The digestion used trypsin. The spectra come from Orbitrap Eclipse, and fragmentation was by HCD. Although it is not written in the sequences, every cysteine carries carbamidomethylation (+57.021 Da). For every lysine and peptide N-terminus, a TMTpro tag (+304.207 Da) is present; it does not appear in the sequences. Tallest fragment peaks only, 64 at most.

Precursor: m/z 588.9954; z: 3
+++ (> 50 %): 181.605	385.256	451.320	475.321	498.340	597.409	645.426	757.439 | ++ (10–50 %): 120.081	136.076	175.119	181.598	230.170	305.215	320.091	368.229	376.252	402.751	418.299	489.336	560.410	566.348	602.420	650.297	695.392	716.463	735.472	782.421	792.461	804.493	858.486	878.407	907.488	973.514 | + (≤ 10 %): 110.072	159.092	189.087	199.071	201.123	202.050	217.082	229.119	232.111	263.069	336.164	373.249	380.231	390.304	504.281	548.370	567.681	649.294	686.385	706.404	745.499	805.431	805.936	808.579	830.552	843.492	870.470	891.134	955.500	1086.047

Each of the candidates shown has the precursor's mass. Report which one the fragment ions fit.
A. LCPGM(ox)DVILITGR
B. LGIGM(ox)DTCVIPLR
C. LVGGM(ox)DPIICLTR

LGIGM(ox)DTCVIPLR, option B. The b and y ions that match come to 2 for A, 12 for B and 2 for C.

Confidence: confident, 99%
Fragment matches: y1 175.119, y3 385.256, y4 498.340, y5 597.409, y6 757.439, y7 858.486, y8 973.514, b1 418.299, b2 475.321, b4 645.426, b5 792.461, b6 907.488, y3-NH3 368.229, y8-H2O 955.500, b6-CH4SO 843.492, a1 390.304, a3 560.410, internal DT-CO 189.087, internal DT-H2O 199.071, internal DT 217.082, internal M(ox)D 263.069, internal GM(ox)D 320.091, cleaved tag 305.215